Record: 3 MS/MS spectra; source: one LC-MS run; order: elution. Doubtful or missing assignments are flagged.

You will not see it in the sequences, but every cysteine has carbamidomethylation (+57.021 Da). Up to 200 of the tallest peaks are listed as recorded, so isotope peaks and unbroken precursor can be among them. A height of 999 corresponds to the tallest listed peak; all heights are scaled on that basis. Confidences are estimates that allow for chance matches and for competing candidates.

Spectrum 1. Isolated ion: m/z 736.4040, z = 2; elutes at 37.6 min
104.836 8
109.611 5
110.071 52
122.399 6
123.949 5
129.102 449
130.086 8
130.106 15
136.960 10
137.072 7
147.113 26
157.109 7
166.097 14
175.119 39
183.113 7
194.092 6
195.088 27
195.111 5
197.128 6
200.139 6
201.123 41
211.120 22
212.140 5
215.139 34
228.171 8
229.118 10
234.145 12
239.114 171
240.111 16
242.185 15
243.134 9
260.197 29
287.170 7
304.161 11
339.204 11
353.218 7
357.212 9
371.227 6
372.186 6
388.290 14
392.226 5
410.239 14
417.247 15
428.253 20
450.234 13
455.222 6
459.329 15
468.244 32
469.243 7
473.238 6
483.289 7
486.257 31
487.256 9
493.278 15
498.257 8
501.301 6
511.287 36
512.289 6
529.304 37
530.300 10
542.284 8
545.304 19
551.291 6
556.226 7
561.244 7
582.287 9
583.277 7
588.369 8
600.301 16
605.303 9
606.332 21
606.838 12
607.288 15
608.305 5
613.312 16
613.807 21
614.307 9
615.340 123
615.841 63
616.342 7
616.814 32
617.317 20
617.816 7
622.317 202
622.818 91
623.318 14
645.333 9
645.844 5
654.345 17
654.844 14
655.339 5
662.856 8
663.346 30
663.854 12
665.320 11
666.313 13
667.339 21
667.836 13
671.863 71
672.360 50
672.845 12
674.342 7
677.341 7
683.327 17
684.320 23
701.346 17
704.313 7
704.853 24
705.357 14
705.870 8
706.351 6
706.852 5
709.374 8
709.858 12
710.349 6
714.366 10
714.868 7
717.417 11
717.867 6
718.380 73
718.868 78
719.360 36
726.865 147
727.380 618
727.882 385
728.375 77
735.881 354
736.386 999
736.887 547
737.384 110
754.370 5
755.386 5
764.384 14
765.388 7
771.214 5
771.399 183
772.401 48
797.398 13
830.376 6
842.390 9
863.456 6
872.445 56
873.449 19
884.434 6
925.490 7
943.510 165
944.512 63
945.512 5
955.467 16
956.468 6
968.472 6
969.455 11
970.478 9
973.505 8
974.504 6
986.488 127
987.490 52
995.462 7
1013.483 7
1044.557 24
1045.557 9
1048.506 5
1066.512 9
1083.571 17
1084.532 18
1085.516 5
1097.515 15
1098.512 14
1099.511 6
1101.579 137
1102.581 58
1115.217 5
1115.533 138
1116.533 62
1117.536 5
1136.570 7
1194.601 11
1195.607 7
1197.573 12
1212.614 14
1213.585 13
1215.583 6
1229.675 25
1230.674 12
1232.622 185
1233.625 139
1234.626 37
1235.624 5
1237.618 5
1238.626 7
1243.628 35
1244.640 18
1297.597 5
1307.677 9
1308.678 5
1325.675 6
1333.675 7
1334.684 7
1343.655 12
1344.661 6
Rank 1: ELKGTPEEEAKLK
Probability: 99%
Other candidates: nothing close
Modified residues: none | Calculated monoisotopic mass: 1470.7930 Da | Residues whose order the peaks leave open: E1-L2, P6-E7
Ion assignments:
* 147.113 = y1
* 260.197 = y2
* 388.290 = y3
* 459.329 = y4
* 588.369 = y5
* 717.417 = y6
* 943.510 = y8
* 1044.557 = y9
* 1101.579 = y10
* 551.291 = y10(2+)
* 1229.675 = y11
* 615.340 = y11(2+)
* 243.134 = b2
* 371.227 = b3
* 428.253 = b4
* 755.386 = b7
* 884.434 = b8
* 1013.483 = b9
* 1212.614 = b11
* 663.346 = b12(2+)
* 129.102 = y1-H2O
* 130.086 = y1-NH3
* 242.185 = y2-H2O
* 1083.571 = y10-H2O
* 542.284 = y10-H2O(2+)
* 606.332 = y11-H2O(2+)
* 353.218 = b3-H2O
* 410.239 = b4-H2O
* 511.287 = b5-H2O
* 995.462 = b9-H2O
* 1066.512 = b10-H2O
* 1194.601 = b11-H2O
* 1307.677 = b12-H2O
* 654.345 = b12-H2O(2+)
* 215.139 = a2
* 287.170 = KGT internal
* 556.226 = PEEEA internal
* 684.320 = PEEEAK internal
* 130.106 = y1-H2O iso1
* 512.289 = b5-H2O iso1
* 606.838 = y11-H2O(2+) iso1
* 615.841 = y11(2+) iso1
* 616.342 = y11(2+) iso2
* 654.844 = b12-H2O(2+) iso1
* 655.339 = b12-H2O(2+) iso2
* 944.512 = y8 iso1
* 945.512 = y8 iso2
* 1045.557 = y9 iso1
* 1102.581 = y10 iso1
* 1195.607 = b11-H2O iso1
* 1230.674 = y11 iso1
* 1308.678 = b12-H2O iso1
Probable second peptide in the scan: HTPGNTVSNLSSTR (2+), giving y1 175.119, b2 239.114, y4 450.234, y8 863.456, y12 1232.622, y13 1333.675

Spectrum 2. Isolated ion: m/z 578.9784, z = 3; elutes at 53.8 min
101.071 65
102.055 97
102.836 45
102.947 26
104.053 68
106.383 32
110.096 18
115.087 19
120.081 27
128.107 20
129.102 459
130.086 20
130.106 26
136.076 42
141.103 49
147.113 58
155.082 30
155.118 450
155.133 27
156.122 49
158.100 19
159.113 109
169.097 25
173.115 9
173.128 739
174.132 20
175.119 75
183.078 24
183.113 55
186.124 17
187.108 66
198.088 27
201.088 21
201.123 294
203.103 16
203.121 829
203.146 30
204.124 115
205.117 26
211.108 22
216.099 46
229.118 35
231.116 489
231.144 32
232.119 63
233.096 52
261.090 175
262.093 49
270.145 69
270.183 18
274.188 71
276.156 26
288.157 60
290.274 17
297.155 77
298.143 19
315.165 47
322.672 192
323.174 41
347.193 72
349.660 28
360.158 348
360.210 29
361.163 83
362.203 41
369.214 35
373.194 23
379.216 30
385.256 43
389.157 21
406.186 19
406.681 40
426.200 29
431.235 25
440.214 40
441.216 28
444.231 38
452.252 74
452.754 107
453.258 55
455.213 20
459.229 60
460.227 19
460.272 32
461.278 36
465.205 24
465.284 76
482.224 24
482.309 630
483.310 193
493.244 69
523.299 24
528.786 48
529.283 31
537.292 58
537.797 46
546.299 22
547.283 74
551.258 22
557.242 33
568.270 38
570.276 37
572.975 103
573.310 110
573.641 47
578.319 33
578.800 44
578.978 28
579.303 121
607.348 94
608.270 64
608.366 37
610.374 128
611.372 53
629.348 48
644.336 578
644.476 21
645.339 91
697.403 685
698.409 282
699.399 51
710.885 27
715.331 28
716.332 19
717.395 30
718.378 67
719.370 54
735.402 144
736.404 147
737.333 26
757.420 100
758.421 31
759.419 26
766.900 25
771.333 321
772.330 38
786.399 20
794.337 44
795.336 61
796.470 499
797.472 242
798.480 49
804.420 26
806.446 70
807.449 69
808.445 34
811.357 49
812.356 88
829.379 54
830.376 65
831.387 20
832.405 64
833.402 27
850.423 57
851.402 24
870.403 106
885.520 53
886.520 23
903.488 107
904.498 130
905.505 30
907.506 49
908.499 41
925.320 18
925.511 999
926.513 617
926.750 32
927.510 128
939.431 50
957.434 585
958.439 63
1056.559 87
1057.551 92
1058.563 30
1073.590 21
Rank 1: EGKYCVIKLPSGEVR
Probability: 99%
Other candidates: nothing close
Modified residues: only the fixed ones | Calculated monoisotopic mass: 1733.9134 Da | Residues whose order the peaks leave open: E1-K3, C5-V6, S11-E13
Ion assignments:
* 175.119 = y1
* 274.188 = y2
* 547.283 = y5
* 644.336 = y6
* 322.672 = y6(2+)
* 757.420 = y7
* 379.216 = y7(2+)
* 885.520 = y8
* 629.348 = y11(2+)
* 710.885 = y12(2+)
* 315.165 = b3
* 737.333 = b6
* 546.299 = b9(2+)
* 297.155 = b3-H2O
* 298.143 = b3-NH3
* 832.405 = b7-H2O
* 1073.590 = b9-H2O
* 537.292 = b9-H2O(2+)
* 102.055 = a1
* 572.975 = prec-H2O(3+)
* 578.978 = prec(3+)
* 136.076 = Y immonium
* 323.174 = y6(2+) iso1
* 537.797 = b9-H2O(2+) iso1
* 573.310 = prec-H2O(3+) iso1
* 573.641 = prec-H2O(3+) iso2
* 645.339 = y6 iso1
* 758.421 = y7 iso1
* 759.419 = y7 iso2
* 833.402 = b7-H2O iso1
* 886.520 = y8 iso1
Probable second peptide in the scan: SISVYDMNTK (2+), giving y1 147.113, b2 201.123, b3 288.157, y3 362.203, y4 493.244, y5 608.270, y6 771.333, y7 870.403, y8 957.434

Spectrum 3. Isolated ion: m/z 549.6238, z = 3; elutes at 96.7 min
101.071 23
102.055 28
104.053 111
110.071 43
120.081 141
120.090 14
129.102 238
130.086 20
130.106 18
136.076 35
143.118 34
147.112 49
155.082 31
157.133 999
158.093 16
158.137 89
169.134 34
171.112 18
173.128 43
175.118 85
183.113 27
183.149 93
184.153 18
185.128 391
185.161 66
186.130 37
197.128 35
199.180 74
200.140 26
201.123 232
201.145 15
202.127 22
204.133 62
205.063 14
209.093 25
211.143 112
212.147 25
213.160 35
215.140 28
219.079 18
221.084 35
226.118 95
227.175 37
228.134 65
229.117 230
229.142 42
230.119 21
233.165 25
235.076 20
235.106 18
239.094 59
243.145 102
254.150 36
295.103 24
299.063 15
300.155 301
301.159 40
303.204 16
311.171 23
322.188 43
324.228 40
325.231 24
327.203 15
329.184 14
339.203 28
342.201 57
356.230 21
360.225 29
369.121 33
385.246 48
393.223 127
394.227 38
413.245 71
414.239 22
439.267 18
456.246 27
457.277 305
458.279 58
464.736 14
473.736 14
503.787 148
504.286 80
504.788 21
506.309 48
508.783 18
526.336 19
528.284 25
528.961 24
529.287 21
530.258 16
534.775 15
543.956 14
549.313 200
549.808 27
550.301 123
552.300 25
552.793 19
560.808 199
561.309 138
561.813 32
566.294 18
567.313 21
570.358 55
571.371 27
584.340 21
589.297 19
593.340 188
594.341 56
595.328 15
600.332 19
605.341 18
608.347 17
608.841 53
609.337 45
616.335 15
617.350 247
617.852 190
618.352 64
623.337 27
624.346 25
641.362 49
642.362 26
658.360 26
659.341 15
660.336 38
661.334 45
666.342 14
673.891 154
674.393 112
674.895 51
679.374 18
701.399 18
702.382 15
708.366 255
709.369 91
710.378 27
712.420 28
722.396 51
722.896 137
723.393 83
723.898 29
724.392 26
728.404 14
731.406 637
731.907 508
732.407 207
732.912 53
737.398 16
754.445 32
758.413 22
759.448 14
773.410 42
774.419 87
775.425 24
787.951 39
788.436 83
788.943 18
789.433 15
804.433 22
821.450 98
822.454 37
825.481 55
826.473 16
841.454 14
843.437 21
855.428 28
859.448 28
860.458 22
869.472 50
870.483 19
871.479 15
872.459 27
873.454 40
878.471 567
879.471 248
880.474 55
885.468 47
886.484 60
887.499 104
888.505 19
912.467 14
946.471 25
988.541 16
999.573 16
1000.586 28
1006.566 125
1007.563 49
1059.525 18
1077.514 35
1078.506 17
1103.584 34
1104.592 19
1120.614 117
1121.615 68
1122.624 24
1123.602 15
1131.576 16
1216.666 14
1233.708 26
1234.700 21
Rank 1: MGNLKDLASM[Oxidation]IPGVGK
Probability: 70%
Other candidates: M[Oxidation]GNLKDLASMIPGVGK (confidence 20%)
Ion assignments for the leading candidate:
* 147.112 = y1
* 204.133 = y2
* 303.204 = y3
* 360.225 = y4
* 457.277 = y5
* 229.142 = y5(2+)
* 570.358 = y6
* 804.433 = y8
* 988.541 = y10
* 1103.584 = y11
* 552.300 = y11(2+)
* 616.335 = y12(2+)
* 758.413 = y15(2+)
* 843.437 = b8
* 1077.514 = b10
* 129.102 = y1-H2O
* 130.086 = y1-NH3
* 584.340 = y12-CH4SO(2+)
* 912.467 = b9-H2O
* 530.258 = b10-H2O(2+)
* 543.956 = prec-NH3(3+)
* 104.053 = M immonium
* 130.106 = y1-H2O iso1
* 458.279 = y5 iso1
* 1104.592 = y11 iso1
Probable second peptide in the scan: ALDILNKGIDSLAFR (3+), giving y1 175.118, b2 185.128, b3 300.155, y2 322.188, y3 393.223, y4 506.309, y5 593.340, y6 708.366, y7 821.450, b8 825.481, y8 878.471, y9 1006.566, y10 1120.614

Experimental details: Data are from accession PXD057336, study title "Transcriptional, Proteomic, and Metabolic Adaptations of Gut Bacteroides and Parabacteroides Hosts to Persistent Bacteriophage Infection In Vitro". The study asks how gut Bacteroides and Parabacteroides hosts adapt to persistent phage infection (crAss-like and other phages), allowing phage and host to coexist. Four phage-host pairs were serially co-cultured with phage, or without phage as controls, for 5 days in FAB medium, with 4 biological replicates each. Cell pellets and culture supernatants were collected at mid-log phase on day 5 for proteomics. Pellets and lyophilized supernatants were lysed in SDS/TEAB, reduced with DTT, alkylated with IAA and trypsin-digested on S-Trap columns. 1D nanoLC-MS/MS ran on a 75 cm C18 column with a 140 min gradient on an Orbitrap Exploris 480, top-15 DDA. Peptides were generated by digestion with trypsin. The fragmentation method was HCD, and the measurements were made on Orbitrap Exploris 480.